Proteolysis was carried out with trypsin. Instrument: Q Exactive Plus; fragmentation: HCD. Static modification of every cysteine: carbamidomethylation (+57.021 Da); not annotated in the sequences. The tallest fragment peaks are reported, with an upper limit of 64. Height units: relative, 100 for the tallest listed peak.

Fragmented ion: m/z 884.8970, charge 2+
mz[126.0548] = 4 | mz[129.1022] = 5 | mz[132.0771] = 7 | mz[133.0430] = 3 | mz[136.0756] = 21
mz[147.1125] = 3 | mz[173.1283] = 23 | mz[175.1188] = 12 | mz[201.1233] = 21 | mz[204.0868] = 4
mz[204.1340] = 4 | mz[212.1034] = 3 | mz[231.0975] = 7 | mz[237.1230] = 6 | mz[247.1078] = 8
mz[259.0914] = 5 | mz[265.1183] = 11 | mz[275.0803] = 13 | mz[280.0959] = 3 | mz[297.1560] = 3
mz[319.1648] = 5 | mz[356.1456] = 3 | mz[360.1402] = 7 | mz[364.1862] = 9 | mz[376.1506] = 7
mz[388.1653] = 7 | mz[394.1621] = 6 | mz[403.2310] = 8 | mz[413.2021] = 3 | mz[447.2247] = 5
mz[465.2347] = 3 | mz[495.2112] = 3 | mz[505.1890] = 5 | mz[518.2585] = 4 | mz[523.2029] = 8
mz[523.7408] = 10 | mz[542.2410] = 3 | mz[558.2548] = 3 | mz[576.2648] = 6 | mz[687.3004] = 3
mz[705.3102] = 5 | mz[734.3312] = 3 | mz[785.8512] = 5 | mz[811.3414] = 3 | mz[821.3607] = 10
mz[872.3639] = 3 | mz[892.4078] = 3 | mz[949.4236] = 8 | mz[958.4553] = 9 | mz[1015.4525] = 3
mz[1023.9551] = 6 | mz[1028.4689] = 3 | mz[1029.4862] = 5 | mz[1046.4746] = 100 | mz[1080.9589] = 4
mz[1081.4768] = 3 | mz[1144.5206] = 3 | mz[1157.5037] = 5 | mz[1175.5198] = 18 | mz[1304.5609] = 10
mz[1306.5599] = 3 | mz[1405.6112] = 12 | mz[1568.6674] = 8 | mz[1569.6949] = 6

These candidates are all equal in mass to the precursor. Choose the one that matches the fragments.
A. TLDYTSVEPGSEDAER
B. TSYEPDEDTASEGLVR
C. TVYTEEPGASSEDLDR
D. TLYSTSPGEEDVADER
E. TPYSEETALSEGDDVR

TVYTEEPGASSEDLDR, listed as C.

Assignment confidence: very high
Peak labels:
| m/z | ion |
|---|---|
| 1046.4746 | y10 |
| 173.1283 | a2 |
| 201.1233 | b2 |
| 136.0756 | imm. Y |
| 1175.5198 | y11 |
| 1405.6112 | y13 |
| 175.1188 | y1 |
| 265.1183 | YT internal |
| 1304.5609 | y12 |
| 523.7408 | y10++ |
| 821.3607 | y7 |
| 364.1862 | b3 |
| 247.1078 | YT-H2O internal |
| 949.4236 | y9 |
| 403.2310 | y3 |
| 523.2029 | YTEE internal |
| 1568.6674 | y14 |
| 376.1506 | YTE-H2O internal |
| 360.1402 | TEE internal |
| 231.0975 | TE internal |
| 237.1230 | YT-CO internal |
| 394.1621 | YTE internal |
| 576.2648 | b5-H2O |
| 447.2247 | b4-H2O |
| 1157.5037 | y11-H2O |
| 259.0914 | EE internal |
| 705.3102 | b6-H2O |
| 518.2585 | y4 |
| 465.2347 | b4 |
| 734.3312 | y6 |
| 1028.4689 | y10-H2O |
| 892.4078 | y8 |
| 356.1456 | EEP internal |